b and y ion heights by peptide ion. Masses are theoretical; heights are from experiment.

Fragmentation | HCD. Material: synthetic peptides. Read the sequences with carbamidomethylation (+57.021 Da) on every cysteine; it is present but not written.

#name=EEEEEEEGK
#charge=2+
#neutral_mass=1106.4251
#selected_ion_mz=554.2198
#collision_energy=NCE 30
849.347 100.0 [y7]
720.305 96.8 [y6]
204.134 93.6 [y2]
462.219 93.6 [y4]
591.262 83.9 [y5]
259.092 80.7 [b2]
333.177 33.9 [y3]
388.135 22.6 [b3]

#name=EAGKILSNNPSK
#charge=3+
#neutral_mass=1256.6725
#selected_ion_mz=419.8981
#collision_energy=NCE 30
331.198 100.0 [y3]
646.315 73.5 [y6]
234.145 26.5 [y2]
559.283 26.5 [y5]
445.241 22.1 [y4]
759.400 19.1 [y7]
147.113 16.2 [y1]
166.102 11.8 [y3++]
529.304 10.3 [y10++]
872.484 8.8 [y8]
564.822 4.4 [y11++]
201.087 2.9 [b2]

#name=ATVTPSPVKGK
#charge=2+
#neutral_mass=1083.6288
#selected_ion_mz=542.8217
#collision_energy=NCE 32
712.435 100.0 [y7]
813.483 39.0 [y8]
407.245 26.0 [y8++]
356.721 22.0 [y7++]
373.208 20.0 [b4]
173.092 16.0 [b2]
528.350 16.0 [y5]
912.551 14.0 [y9]
615.382 8.0 [y6]
332.229 7.0 [y3]
204.134 6.0 [y2]
272.160 5.0 [b3]
507.303 5.0 [y10++]
456.779 4.0 [y9++]
147.113 1.0 [y1]
308.195 1.0 [y6++]

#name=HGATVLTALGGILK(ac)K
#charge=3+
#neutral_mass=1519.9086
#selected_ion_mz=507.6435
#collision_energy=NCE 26
657.429 100.0 [y6]
751.410 49.0 [b8]
600.408 26.0 [y5]
770.513 25.0 [y7]
579.325 16.0 [b6]
466.241 14.0 [b5]
680.373 13.0 [b7]
340.690 12.0 [b7++]
430.302 11.0 [y3]
317.218 10.0 [y2]
376.208 10.0 [b8++]
385.760 9.0 [y7++]
841.551 8.0 [y8]
147.113 5.0 [y1]
432.751 5.0 [b9++]
461.261 5.0 [b10++]
543.386 5.0 [y4]
942.598 5.0 [y9]
978.537 4.0 [b11]
290.166 2.0 [b6++]
489.772 2.0 [b11++]
864.494 2.0 [b9]
1091.621 2.0 [b12]
329.218 1.0 [y6++]
421.279 1.0 [y8++]
1204.705 1.0 [b13]

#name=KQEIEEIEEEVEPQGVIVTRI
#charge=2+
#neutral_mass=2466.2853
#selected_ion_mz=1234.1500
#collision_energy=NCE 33
982.604 100.0 [y9]
1111.647 33.0 [y10]
870.457 23.0 [b7]
757.373 21.0 [b6]
488.319 18.0 [y4]
601.403 17.0 [y5]
1210.715 16.0 [y11]
386.203 15.0 [b3]
499.287 15.0 [b4]
628.330 15.0 [b5]
1339.758 13.0 [y12]
757.493 12.0 [y7]
257.161 10.0 [b2]
1468.801 10.0 [y13]
389.251 9.0 [y3]
999.499 9.0 [b8]
1128.542 9.0 [b9]
1597.843 7.0 [y14]
1257.584 6.0 [b10]
1356.653 5.0 [b11]
288.203 3.0 [y2]
700.472 3.0 [y6]
885.552 3.0 [y8]
1485.696 3.0 [b12]
629.296 2.0 [b10++]
743.351 2.0 [b12++]

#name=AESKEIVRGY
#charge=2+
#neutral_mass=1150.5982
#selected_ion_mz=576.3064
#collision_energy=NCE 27
476.267 100.0 [y8++]
736.399 88.0 [y6]
182.081 57.0 [y1]
607.356 41.0 [y5]
951.526 41.0 [y8]
201.087 27.0 [b2]
494.272 23.0 [y4]
432.751 20.0 [y7++]
395.204 16.0 [y3]
485.769 14.0 [b9++]
545.257 11.0 [b5]
864.494 11.0 [y7]
457.259 10.0 [b8++]
540.788 10.0 [y9++]
288.119 9.0 [b3]
416.214 5.0 [b4]
658.341 5.0 [b6]
757.409 3.0 [b7]
239.103 2.0 [y2]

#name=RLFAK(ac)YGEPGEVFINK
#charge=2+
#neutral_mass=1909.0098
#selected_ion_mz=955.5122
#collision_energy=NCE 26
1007.531 100.0 [b8]
261.156 77.0 [y2]
1290.648 45.0 [b11]
1389.716 40.0 [b12]
645.828 37.0 [b11++]
521.308 36.0 [y4]
903.493 36.0 [y8]
695.362 35.0 [b12++]
1536.785 35.0 [b13]
1649.869 30.0 [b14]
374.240 26.0 [y3]
658.404 19.0 [b5]
147.113 15.0 [y1]
821.467 14.0 [b6]
620.377 13.0 [y5]
768.896 11.0 [b13++]
878.488 8.0 [b7]
488.298 4.0 [b4]
1089.557 4.0 [y10]
1763.911 3.0 [b15]

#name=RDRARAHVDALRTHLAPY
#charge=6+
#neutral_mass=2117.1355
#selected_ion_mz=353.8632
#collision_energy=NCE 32
552.636 100.0 [b14+++]
359.860 58.3 [b9+++]
272.135 23.8 [b2]
506.950 23.8 [b13+++]
539.287 22.6 [b9++]
182.081 21.4 [y1]
432.239 20.2 [b7++]
473.268 17.9 [b12+++]
279.134 15.5 [y2]
383.539 10.7 [b10+++]
288.495 9.5 [b7+++]
321.518 9.5 [b8+++]
481.773 6.0 [b8++]
363.710 4.8 [b6++]
631.347 4.8 [b11++]
214.622 3.6 [b3++]
328.191 3.6 [b5++]
419.231 3.6 [y11+++]
421.234 3.6 [b11+++]
540.630 3.6 [y14+++]
574.805 3.6 [b10++]
759.922 2.4 [b13++]
167.096 1.2 [b4+++]

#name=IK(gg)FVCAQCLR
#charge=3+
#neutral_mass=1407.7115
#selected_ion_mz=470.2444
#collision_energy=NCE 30
448.234 100.0 [y3]
576.292 95.0 [y4]
647.329 93.0 [y5]
602.366 47.0 [b4]
175.119 41.0 [y1]
648.321 27.0 [y9++]
807.360 27.0 [y6]
288.203 24.0 [y2]
503.298 23.0 [b3]
356.229 19.0 [b2]
762.397 18.0 [b5]
833.434 8.0 [b6]
288.650 6.0 [y4++]
404.184 6.0 [y6++]
301.687 5.0 [b4++]
324.168 5.0 [y5++]
381.702 5.0 [b5++]

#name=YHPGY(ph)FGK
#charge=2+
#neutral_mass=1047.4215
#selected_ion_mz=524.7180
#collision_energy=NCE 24
748.307 100.0 [y6]
301.130 81.0 [b2]
443.186 8.0 [y7++]
374.657 2.0 [y6++]
651.254 2.0 [y5]